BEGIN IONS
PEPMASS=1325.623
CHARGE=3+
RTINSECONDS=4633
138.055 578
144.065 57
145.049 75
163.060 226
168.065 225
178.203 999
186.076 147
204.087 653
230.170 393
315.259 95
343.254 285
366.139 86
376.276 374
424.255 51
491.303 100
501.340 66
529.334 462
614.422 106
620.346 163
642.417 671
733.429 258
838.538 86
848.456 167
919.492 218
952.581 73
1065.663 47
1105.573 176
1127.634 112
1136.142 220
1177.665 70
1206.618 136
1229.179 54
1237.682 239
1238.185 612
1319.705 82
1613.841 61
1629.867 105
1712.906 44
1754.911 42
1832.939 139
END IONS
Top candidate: (tmt)-LWLPVN(HexNAc2Hex8)LTWADLEDK(tmt) at M+1
ID confidence: 0.90
Elemental formula: C166[13C]8H275N23[15N]2O78
Matched intensity: 79%
Backbone bonds with an ion: 13 of 14
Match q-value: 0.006
Protein match: Ceramide synthase 2 (Cers2, Q924Z4)
Location: 14-28
Species: Mus musculus
Measured neutral mass: 3973.847 Da (M+1 peak)
Order not shown by the fragments: P4-V5
Peak identities: b3 (642.417), HexNAc (204.087), Y1++ M+1 (1238.185), HexNAc fragment (138.055), b2 (529.334), cleaved tag (230.170), y1 (376.276), b1 (343.254), y4 (733.429), Y1++ (1237.682), HexNAc-2H2O (168.065), Y0++ (1136.142), y6 (919.492), y7 (1105.573), y5 (848.456), y3 (620.346), HexNAc-H2O (186.076), y8 (1206.618), a3 (614.422), y12 (1629.867), y2 (491.303), a1 (315.259), HexHexNAc (366.139), b5 (838.538), y9 (1319.705), b6 (952.581), a2 (501.340), HexNAc fragment (144.065), int(LPVN) (424.255), b7 (1065.663)

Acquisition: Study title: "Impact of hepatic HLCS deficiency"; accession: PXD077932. Sampled organism(s): Mus musculus. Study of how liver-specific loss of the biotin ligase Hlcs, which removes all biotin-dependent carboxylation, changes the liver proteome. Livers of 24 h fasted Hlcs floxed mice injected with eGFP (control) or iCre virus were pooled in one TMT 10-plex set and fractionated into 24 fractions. Sample conditions: run type: fraction series; material: liver; genotype: Hlcs floxed; time: 24 h fasted; tmt mix: eGFP-injected control and iCre-injected Hlcs liver knockout; fraction: 12. Digestion of the proteins employed trypsin. The peptide ions were fragmented by HCD; the mass spectrometer was Orbitrap Fusion Lumos.